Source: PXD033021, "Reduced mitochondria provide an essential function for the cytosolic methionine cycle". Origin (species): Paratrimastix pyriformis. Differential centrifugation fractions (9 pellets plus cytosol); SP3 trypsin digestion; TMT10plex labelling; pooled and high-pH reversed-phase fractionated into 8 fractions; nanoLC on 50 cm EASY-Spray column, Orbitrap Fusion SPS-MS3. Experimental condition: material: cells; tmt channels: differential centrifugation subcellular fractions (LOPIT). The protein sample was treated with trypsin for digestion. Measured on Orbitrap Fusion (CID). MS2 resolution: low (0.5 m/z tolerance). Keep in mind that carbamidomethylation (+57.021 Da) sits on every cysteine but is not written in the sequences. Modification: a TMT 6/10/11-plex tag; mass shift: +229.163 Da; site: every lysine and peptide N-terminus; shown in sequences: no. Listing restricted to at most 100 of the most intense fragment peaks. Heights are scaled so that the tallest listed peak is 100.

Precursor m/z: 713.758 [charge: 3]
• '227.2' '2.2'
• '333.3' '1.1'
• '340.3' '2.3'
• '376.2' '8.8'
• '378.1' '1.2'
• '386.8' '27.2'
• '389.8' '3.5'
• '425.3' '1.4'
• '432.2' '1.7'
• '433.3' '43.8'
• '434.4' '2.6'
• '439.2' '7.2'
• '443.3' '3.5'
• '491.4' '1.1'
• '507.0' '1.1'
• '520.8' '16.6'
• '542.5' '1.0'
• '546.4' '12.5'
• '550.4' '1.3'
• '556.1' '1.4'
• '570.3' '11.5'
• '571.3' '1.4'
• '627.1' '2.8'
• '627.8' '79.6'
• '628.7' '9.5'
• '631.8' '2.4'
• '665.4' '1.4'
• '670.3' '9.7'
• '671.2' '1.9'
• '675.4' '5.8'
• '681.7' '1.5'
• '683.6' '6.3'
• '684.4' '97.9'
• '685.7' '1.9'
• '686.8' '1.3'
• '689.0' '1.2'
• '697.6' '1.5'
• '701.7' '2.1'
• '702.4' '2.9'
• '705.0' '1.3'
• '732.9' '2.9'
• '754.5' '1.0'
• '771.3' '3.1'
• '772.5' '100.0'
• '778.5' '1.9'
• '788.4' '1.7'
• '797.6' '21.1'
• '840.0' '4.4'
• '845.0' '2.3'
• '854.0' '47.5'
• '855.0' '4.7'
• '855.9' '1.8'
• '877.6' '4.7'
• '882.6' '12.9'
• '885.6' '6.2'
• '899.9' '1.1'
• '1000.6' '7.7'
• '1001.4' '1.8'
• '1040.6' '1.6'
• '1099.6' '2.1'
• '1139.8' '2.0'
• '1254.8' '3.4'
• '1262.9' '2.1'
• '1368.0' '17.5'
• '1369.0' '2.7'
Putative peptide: HLGQIVYVDLPEIGK (firm)
PTMs: only the fixed ones
Source protein: Glycine cleavage system H protein (PAPYR_640, B0F467)
Location: 47-61
Taxon: Paratrimastix pyriformis
Precursor neutral mass: 2138.252 Da
Order taken from the database: H1-Q4
Explained peaks: 376.2 (y1), 386.8 (y5^2), 389.8 (b5^2), 433.3 (y2), 434.4 (y2 isotope), 439.2 (b6^2), 443.3 (y6^2), 520.8 (b7^2), 546.4 (y3), 570.3 (b8^2), 627.8 (b9^2), 631.8 (y9^2), 665.4 (b4), 684.4 (b10^2), 732.9 (b11^2), 772.5 (y5), 778.5 (b5), 797.6 (b12^2), 845.0 (b13-H2O^2), 854.0 (b13^2), 877.6 (b6), 882.6 (b14^2), 885.6 (y6), 1000.6 (y7), 1040.6 (b7), 1099.6 (y8), 1139.8 (b8), 1254.8 (b9), 1262.9 (y9), 1368.0 (b10), 1369.0 (b10 isotope)